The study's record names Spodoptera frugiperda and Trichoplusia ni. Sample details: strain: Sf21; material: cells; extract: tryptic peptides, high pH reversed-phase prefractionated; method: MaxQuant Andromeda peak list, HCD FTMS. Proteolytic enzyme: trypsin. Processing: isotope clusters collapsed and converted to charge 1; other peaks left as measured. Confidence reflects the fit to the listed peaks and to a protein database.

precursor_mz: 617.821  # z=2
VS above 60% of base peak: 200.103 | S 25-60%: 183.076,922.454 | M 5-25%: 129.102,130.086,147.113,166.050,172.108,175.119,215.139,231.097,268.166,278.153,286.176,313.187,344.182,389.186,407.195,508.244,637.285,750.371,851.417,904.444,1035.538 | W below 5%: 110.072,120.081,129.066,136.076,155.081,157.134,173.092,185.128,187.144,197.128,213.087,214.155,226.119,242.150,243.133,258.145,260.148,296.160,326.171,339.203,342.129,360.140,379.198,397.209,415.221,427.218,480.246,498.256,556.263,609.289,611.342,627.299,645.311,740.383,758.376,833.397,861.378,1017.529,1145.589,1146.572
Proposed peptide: AQLATLETEMK
Est. probability: 0.99
Modified residues: none
Elemental formula: C52H91N13O19S
Theoretical neutral mass: 1233.6275 Da
Share of listed intensity explained: 84%
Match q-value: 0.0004
Measured neutral mass: 1233.627 Da
Order not shown by the fragments: A1-Q2
Fragment matches: 200.10 b2, 183.08 b2-NH3, 922.45 y8, 1035.54 y9, 508.24 y4, 851.42 y7, 278.15 y2, 313.19 b3, 129.10 y1-H2O, 637.29 y5, 750.37 y6, 147.11 y1, 268.17 int LAT-H2O, 389.19 y3-H2O, 407.20 y3, 215.14 int TL, 231.10 int ET, 286.18 int LAT, 172.11 a2, 344.18 int TLE, 130.09 y1-NH3, 904.44 y8-H2O, 155.08 int AT-H2O, 296.16 b3-NH3, 243.13 int LE, 187.14 int TL-CO, 342.13 int ETE-H2O, 185.13 int LA, 1017.53 y9-H2O, 197.13 int TL-H2O, 157.13 int LA-CO, 326.17 int TLE-H2O, 415.22 int ATLE, 213.09 int ET-H2O, 360.14 int ETE, 1146.57 y10-NH3, 214.16 int QL-CO, 1145.59 y10-H2O, 173.09 int AT, 242.15 int QL